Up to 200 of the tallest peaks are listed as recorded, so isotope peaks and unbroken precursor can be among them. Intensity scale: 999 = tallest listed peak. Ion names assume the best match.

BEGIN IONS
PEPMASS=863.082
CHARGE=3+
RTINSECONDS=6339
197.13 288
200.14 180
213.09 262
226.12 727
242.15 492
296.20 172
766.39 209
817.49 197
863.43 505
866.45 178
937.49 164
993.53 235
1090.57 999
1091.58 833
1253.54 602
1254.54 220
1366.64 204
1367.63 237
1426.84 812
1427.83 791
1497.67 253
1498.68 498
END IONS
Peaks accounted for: 213.09 is b2+; 226.12 is int(PGA); 766.39 is y7+; 993.53 is y10+; 1090.57 is y11+; 1091.58 is y11+ iso1; 1253.54 is b11+; 1254.54 is b11+ iso1; 1366.64 is b12+; 1497.67 is b13+
Assignment: PDTTFRFDASDLMPGAVGAGTFWK
Certainty: probable, 90%
Formula: C118H171N29O35S | Matched intensity: 50% | Cleavages seen: 6 of 23 | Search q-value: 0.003 | Measured neutral mass: 2586.224 Da | Peptide ends: one end was not made by the enzyme

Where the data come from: The sample originates from Microbacterium sp. Conditions of this sample: strain: HG3. Enzyme used for proteolysis: trypsin. The data come from Q Exactive HF.